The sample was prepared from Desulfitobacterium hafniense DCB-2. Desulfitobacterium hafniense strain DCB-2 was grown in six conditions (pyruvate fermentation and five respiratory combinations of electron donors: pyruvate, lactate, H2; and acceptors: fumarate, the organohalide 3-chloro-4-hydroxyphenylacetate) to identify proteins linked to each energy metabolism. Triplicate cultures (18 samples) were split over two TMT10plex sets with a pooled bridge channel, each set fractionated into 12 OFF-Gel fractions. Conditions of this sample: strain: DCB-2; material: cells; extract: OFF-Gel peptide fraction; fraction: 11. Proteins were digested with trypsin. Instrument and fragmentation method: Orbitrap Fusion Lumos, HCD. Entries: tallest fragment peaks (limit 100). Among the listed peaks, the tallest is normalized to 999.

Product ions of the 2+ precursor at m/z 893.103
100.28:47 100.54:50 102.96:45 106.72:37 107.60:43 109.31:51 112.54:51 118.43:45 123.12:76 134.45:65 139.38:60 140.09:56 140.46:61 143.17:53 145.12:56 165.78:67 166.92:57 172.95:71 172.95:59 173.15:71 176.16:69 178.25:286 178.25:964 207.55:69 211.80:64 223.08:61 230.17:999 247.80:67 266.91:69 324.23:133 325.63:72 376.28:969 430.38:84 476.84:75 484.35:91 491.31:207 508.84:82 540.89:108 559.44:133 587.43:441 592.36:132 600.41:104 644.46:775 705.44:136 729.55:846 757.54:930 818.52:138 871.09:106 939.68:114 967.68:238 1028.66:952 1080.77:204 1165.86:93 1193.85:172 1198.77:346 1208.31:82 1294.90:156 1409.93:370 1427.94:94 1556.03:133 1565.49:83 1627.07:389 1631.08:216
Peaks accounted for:
230.17 → cleaved tag
324.23 → internal IPI
376.28 → y1
484.35 → b5²⁺
491.31 → y2
540.89 → b6²⁺
559.44 → a1
587.43 → b1
592.36 → y3
644.46 → b2
705.44 → y4
729.55 → a3
757.54 → b3
818.52 → y5
939.68 → a5
967.68 → b5
1028.66 → y7
1080.77 → b6
1165.86 → a7
1193.85 → b7
1198.77 → y9
1294.90 → b8
1409.93 → b9
Candidates:
1. [TMT6plex]-K[TMT6plex]GIPILLTDK[TMT6plex] (prob. 0.99)
Modified residues: a TMT 6/10/11-plex tag on the N-terminus, a TMT 6/10/11-plex tag on K1 and a TMT 6/10/11-plex tag on K10; Formula: C75[13C]12H152N15[15N]3O20; Theoretical neutral mass: 1784.1744 Da; Bond coverage: 8 of 9; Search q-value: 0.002; From protein: Ig domain protein group 2 domain protein (Dhaf_4476, B8FWI0); Observed mass: 1784.191 Da